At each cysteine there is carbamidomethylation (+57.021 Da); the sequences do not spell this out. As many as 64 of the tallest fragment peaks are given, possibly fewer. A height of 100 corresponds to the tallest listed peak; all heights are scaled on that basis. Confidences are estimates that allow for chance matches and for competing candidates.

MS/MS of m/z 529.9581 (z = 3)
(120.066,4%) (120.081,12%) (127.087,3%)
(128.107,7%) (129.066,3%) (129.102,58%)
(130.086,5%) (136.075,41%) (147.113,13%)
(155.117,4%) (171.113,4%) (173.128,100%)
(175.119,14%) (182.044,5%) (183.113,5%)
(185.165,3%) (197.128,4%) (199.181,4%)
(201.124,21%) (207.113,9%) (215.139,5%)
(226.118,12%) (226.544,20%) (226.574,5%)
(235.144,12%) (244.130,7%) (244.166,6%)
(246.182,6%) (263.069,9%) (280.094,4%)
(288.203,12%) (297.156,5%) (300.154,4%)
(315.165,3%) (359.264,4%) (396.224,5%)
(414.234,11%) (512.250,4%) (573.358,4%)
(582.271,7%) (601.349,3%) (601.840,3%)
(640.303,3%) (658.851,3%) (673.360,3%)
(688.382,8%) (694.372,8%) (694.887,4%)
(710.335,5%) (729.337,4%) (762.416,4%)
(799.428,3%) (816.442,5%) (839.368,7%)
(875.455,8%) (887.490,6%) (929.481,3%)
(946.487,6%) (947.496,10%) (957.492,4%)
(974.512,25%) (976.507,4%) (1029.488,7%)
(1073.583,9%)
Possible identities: {"TVADKVSAQDVDIVK": 0.99}
PTMs: none
Elemental formula: C68H118N18O25
Mass error: +0.6 ppm
From protein: Uncharacterized protein (CBS1_04415, A0ABX5QRD9)
Location: 366-380
Organism: Fervidobacterium changbaicum
Peak labels: y1 = 147.113; y2 = 246.182; y3 = 359.264; y5 = 573.358; y6 = 688.382; y7 = 816.442; y8 = 887.490; y9 = 974.512; y10 = 1073.583; y11^2 = 601.349; y12^2 = 658.851; y13^2 = 694.372; b2 = 201.124; y1-H2O = 129.102; y1-NH3 = 130.086; y7-NH3 = 799.428; y9-NH3 = 957.492; b2-H2O = 183.113; a2 = 173.128; a3 = 244.166; internal-ADK = 315.165; internal-VADK = 414.234

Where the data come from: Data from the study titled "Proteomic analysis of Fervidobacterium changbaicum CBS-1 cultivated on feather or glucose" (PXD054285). Sample source (organism): Fervidobacterium changbaicum. Sample details: strain: CBS-1; genome: CP026721. For digestion, trypsin was used. Instrument for these spectra: Orbitrap Exploris 480.